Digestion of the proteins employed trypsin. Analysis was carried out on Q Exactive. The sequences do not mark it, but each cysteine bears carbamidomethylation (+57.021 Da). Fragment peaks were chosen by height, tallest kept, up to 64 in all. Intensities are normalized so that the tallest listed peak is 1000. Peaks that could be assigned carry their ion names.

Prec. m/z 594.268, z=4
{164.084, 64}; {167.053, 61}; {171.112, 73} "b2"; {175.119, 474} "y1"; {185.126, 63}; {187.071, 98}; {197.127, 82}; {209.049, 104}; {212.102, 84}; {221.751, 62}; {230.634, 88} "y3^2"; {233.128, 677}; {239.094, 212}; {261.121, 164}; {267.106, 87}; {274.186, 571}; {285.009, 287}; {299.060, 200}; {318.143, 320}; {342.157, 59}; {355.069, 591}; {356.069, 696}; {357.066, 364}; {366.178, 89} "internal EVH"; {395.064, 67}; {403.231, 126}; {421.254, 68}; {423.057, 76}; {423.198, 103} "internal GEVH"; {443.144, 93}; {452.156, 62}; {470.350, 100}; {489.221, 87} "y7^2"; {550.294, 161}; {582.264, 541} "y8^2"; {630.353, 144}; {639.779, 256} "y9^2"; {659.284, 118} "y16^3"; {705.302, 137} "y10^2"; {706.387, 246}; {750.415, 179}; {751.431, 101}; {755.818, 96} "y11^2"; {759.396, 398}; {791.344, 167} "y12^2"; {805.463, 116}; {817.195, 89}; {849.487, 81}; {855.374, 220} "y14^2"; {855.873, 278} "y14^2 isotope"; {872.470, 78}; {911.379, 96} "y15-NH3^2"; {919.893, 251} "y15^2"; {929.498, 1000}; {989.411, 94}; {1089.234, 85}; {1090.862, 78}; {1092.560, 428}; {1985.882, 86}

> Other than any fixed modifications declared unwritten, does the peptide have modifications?
No, there is none to report.

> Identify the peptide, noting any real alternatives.
LGEVHEGAATMDWMEQERER
Estimated probability: 0.99

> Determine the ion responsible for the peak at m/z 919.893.
m/z 919.893: y15^2, the last 15 residues (EGAATMDWMEQERER), charge 2+.

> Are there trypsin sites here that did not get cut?
The peptide has 1, after R18.